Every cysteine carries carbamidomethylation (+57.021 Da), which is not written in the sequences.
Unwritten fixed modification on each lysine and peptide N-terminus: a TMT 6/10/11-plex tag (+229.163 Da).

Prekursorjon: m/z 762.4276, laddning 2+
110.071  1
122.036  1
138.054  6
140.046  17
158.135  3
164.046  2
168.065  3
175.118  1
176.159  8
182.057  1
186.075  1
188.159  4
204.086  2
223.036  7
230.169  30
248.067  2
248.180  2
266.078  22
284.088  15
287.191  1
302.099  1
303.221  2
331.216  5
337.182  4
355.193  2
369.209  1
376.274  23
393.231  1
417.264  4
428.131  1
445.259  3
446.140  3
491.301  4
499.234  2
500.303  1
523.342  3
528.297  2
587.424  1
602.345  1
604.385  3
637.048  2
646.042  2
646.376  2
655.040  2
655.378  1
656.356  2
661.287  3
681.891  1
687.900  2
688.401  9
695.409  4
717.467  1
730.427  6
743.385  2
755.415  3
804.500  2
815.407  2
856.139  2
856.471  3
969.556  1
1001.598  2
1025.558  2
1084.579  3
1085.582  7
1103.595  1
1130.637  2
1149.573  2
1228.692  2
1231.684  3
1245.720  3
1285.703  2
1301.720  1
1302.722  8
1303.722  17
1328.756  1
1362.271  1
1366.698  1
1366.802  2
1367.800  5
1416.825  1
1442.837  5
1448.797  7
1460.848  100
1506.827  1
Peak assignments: 230.169 intact tag, 376.274 y1+, 730.427 precursor-CH4SO++, 331.216 b1+, 417.264 a2+, 491.301 y2+, 604.385 y3+, 856.471 b6-CH4SO+, 445.259 b2+, 1084.579 b8-CH4SO+, 743.385 b5-CH4SO+, 303.221 a1+, 804.500 y5+, 528.297 b3-CH4SO+, 656.356 b4-CH4SO+, 717.467 y4+, 969.556 b7-CH4SO+
Proposed sequence: TNM[+15.9949]QSLIDK (prob. 90%)
Mods: oxidation on M3 | Explained intensity: 22% | Bond coverage: 7 of 8 | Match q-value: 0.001 | Protein match: Septin (NEMVEDRAFT_v1g169560, A7SE59) | Location: 283-291 | Protein's organism: Nematostella vectensis | Observed mass: 1522.841 Da | Order not shown by the fragments: M3-Q4

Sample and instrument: Source organism: Nematostella vectensis. Sample details: material: decellularized mesoglea (extracellular matrix). Enzyme: trypsin. MS used: Q Exactive.